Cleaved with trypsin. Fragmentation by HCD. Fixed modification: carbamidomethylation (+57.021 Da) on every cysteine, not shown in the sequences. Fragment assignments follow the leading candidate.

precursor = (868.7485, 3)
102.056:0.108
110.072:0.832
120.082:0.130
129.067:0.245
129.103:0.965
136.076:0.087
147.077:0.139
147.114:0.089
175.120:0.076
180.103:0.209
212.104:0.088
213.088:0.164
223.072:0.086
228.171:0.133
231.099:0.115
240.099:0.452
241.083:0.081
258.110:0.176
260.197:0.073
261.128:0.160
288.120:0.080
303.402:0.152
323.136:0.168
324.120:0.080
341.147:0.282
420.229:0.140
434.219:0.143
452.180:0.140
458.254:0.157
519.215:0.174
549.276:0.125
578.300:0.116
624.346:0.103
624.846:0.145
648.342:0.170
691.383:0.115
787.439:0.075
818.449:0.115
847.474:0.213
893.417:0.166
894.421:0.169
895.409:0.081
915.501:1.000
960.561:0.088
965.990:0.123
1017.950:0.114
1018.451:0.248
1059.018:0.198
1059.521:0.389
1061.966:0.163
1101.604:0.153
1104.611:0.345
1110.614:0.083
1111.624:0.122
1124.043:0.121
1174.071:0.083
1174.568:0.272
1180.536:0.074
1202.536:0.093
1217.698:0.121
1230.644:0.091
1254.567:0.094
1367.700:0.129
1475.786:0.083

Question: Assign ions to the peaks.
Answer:
915.501: y8
129.103: y1-H2O
110.072: imm. H
240.099: b2-H2O
1059.521: y19^2+ isotope
341.147: b3-H2O
1059.018: y19^2+
258.110: b2
648.342: y5
458.254: y8^2+
1101.604: y10
420.229: y3
1367.700: y12
549.276: y4
965.990: y17^2+
818.449: y7
102.056: a1
1230.644: y11
147.114: y1
136.076: imm. Y
1174.071: y21^2+
241.083: b2-NH3
288.120: int. TEG
260.197: y2

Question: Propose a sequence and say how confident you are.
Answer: EQTEGEYSALEHESVPGIVECLK 0.99